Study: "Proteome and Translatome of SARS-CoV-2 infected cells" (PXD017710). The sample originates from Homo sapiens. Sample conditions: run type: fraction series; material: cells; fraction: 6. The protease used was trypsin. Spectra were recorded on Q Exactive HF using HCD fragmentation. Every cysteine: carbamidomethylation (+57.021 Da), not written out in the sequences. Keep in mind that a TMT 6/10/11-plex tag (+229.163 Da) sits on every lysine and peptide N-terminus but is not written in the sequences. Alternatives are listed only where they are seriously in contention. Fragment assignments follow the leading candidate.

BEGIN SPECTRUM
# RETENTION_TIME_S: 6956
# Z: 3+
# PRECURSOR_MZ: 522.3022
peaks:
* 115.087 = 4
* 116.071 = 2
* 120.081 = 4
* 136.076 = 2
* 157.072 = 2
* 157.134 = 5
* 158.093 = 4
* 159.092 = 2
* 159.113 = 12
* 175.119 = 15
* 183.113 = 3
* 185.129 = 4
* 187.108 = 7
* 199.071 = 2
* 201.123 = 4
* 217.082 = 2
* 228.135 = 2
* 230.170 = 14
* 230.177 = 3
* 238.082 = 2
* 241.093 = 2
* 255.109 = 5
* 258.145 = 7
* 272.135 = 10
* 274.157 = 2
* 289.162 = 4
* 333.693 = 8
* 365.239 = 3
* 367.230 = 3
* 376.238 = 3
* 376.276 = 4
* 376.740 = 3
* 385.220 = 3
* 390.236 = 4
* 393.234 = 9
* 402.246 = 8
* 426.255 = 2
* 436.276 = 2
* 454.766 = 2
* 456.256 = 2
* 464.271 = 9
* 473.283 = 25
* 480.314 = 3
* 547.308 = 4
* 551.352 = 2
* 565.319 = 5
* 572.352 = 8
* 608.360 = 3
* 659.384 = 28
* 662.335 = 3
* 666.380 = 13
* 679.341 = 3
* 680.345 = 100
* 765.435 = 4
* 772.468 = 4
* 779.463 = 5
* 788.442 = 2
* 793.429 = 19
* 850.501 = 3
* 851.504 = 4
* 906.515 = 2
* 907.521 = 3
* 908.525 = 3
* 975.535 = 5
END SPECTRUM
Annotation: y1 +R (175.119), y2 +N (289.162), y3 +L (402.246), y4 +A (473.283), y5 +V (572.352), y6 +S (659.384), y7 +L (772.468), b1 +Y (393.234), b2 +A (464.271), b3 +T (565.319), b4 +D (680.345), b5 +L (793.429), b6 +L (906.515), y1-NH3 (158.093), y2-NH3 (272.135), y3-NH3 (385.220), y4-NH3 (456.256), b3-H2O (547.308), b4-H2O (662.335), b7-H2O (975.535), a1 (365.239), a2 (436.276), a5 (765.435), int(AL-CO) (157.134), int(SV-CO) (159.113), int(LS-H2O) (183.113), int(AL) (185.129), int(SV) (187.108), int(TD-H2O) (199.071), int(LS) (201.123), int(TD) (217.082), int(LN) (228.135), int(SVA) (258.145), Y immonium (136.076), whole tag (230.170), b6 iso1 (907.521)
Best match: YATDLLSVALNR - 99%
Modifications: only the fixed ones
Theoretical neutral mass: 1563.8823 Da
Bond coverage: 11 of 11
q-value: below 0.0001
Protein: 3-keto-steroid reductase/17-beta-hydroxysteroid dehydrogenase 7 (HSD17B7, P56937)
Protein's organism: Homo sapiens
Neutral mass: 1563.885 Da
Order taken from the database: none